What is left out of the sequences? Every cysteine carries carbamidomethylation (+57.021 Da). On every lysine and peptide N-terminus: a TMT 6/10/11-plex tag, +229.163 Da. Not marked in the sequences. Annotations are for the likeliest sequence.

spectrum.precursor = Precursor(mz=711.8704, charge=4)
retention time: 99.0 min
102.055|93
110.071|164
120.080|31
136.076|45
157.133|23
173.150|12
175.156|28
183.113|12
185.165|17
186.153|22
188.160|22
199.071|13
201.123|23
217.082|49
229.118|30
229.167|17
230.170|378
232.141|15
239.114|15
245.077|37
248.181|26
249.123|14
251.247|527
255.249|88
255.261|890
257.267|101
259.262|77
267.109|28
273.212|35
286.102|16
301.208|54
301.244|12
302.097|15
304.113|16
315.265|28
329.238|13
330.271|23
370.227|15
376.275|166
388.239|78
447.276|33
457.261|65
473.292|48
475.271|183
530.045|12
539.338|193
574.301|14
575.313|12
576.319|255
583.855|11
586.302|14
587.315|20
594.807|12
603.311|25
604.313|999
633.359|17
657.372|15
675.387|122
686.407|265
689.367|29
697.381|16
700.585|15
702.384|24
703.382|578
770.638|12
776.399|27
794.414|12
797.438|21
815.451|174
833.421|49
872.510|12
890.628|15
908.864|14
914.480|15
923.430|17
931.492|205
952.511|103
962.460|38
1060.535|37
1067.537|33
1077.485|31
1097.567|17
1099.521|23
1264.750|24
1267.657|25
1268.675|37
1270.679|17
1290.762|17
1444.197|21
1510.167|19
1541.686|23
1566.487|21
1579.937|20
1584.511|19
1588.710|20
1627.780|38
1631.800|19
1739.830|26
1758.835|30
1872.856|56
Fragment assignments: 376.275 (y1+); 539.338 (y2+); 686.407 (y3+); 815.451 (y4+); 952.511 (y5+); 1067.537 (y6+); 301.208 (b1+); 388.239 (b2+); 475.271 (b3+); 604.313 (b4+); 703.382 (b5+); 931.492 (b7+); 1060.535 (b8+); 797.438 (y4-H2O+); 370.227 (b2-H2O+); 457.261 (b3-H2O+); 586.302 (b4-H2O+); 273.212 (a1+); 447.276 (a3+); 576.319 (a4+); 675.387 (a5+); 199.071 (SE-H2O internal); 201.123 (EV-CO internal); 217.082 (SE internal); 229.118 (EV internal); 239.114 (HE-CO internal); 245.077 (DE internal); 267.109 (HE internal); 286.102 (SSE-H2O internal); 302.097 (DEG internal); 304.113 (SSE internal); 473.292 (DK internal); 689.367 (TDKD internal); 102.055 (imm. E); 110.071 (imm. H); 120.080 (imm. F); 136.076 (imm. Y); 230.170 (cleaved tag)
Sequence: ASSEVLDEGSTDKDHEFYK
Confidence: confident, 99%
Close rivals: none
Mods: only the fixed ones | Intensity explained: 62% | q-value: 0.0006 | Source protein: Actin-modulator (MGAL_10B002664, A0A8B6D0L8) | Location: 235-253 | Order not fixed by the main ion series: L6-D7, G9-K13

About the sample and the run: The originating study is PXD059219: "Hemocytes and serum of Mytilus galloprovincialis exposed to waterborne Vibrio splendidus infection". The sample derives from Mytilus galloprovincialis. Experimental condition: run type: fraction series; material: hemocytes; tmt mix: 5 control and 5 Vibrio splendidus infected pools; fraction: high pH fraction 5. Protein digestion was performed with trypsin. Source instrument: LTQ Orbitrap Elite.